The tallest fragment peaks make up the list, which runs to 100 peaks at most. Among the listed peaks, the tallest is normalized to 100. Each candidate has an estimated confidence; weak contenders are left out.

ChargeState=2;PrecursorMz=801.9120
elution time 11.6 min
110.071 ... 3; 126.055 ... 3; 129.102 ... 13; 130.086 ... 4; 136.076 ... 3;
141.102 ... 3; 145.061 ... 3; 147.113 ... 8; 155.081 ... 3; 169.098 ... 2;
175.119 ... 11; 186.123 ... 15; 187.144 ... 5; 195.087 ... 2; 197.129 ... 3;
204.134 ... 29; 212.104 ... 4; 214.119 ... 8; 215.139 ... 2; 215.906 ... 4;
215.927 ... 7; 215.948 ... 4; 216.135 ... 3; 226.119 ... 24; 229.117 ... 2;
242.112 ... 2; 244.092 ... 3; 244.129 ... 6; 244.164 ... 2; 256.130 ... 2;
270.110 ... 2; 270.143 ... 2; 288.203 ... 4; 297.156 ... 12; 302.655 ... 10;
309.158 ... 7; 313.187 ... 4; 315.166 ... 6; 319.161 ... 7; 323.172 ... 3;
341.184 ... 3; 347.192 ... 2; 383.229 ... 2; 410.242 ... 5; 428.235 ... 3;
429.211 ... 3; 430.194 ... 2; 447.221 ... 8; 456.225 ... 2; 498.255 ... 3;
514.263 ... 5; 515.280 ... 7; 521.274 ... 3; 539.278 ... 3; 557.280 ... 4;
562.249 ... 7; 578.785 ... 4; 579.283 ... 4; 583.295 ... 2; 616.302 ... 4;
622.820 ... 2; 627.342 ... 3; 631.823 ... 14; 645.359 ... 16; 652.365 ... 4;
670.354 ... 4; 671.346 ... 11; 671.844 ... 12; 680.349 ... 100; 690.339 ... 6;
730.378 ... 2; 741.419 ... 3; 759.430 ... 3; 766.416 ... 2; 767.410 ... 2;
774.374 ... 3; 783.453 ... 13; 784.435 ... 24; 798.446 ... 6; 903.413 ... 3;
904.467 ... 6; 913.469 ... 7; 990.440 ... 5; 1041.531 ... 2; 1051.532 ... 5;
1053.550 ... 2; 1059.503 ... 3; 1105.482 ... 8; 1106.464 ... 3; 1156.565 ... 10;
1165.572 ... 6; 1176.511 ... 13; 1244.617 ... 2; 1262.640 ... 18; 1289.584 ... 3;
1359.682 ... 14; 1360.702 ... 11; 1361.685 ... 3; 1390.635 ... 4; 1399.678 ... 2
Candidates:
1. GSVPPNFTLKDQDGK	99%
Elemental formula: C70H111N19O24 | Precursor error: +2.8 ppm | Intensity explained: 56% | Backbone bonds with an ion: 12 of 14 | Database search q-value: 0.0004 | Protein: thioredoxin-dependent peroxiredoxin (LOC100838766, A0A0Q3H912) | Organism: Brachypodium distachyon | Measured neutral mass: 1601.809 Da
Assigned peaks: 680.349 (y12++), 204.134 (y2), 226.119 (b3-H2O), 1262.640 (y11), 186.123 (y2-H2O), 1359.682 (y12), 631.823 (y11++), 129.102 (y1-H2O), 671.844 (y12-NH3++), 671.346 (y12-H2O++), 447.221 (y4), 147.113 (y1), 562.249 (y5), 319.161 (y3), 913.469 (b9), 309.158 (int PPN), 244.129 (b3), 690.339 (y6), 904.467 (y8), 1165.572 (y10), 187.144 (int TL-CO), 1051.532 (y9), 670.354 (int PPNFTL), 313.187 (a4), 130.086 (y1-NH3), 212.104 (int PN), 429.211 (y4-H2O), 145.061 (b2), 197.129 (int VP), 341.184 (b4), 244.092 (int DQ), 323.172 (b4-H2O), 216.135 (a3), 456.225 (int PPNF), 215.139 (int TL), 430.194 (y4-NH3), 583.295 (y10++), 1399.678 (b13), 622.820 (y11-H2O++), 1244.617 (y11-H2O)

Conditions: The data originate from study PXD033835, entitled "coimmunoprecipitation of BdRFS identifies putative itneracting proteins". The material is from Brachypodium distachyon. Sample details: material: leaf; health: healthy; extract: co-immunoprecipitation eluate, in-gel trypsin digest. The digestion used trypsin. Fragment spectra were generated by HCD and measured on Q Exactive HF.